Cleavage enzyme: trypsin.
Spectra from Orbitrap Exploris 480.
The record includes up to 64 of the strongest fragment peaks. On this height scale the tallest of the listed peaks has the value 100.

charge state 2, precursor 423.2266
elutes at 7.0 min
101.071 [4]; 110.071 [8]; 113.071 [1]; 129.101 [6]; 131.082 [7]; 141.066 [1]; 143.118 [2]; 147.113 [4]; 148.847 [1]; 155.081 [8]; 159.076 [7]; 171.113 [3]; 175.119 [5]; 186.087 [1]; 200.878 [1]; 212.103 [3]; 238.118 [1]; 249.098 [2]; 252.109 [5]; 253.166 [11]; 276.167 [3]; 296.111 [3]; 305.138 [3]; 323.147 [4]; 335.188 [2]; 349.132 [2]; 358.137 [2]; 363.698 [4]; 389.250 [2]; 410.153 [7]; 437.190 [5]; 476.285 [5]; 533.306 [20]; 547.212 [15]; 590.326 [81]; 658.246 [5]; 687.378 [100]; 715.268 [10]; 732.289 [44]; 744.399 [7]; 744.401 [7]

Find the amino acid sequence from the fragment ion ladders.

Charge 2+ and m/z 423.2266 put the neutral mass of the precursor at 844.439 Da.

With water plus a proton (19.018) as the starting point, the y ladder from the C-terminus reads:
y1 175.119: +156.101 = R
y2 276.167: +101.048 = T
y3 389.250: +113.083 = L/I
y4 476.285: +87.035 = S
y5 533.306: +57.021 = G
y6 590.326: +57.020 = G
y7 687.378: +97.052 = P
y8 744.399: +57.021 = G
Remaining mass between the last y ion and MH+: 101.05 = T

The peptide comes out as TGPGGSITR, calculated mass 844.440 Da. These steps cannot tell L from I.

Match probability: 0.99
Peak assignments:
  687.378 y7
  590.326 y6
  533.306 y5
  155.081 int GP
  159.076 b2
  744.399 y8
  131.082 a2
  476.285 y4
  175.119 y1
  363.698 y8-H2O 2+
  212.103 int GPG
  276.167 y2
  389.250 y3
  335.188 y7-H2O 2+
  238.118 b3-H2O
  141.066 b2-H2O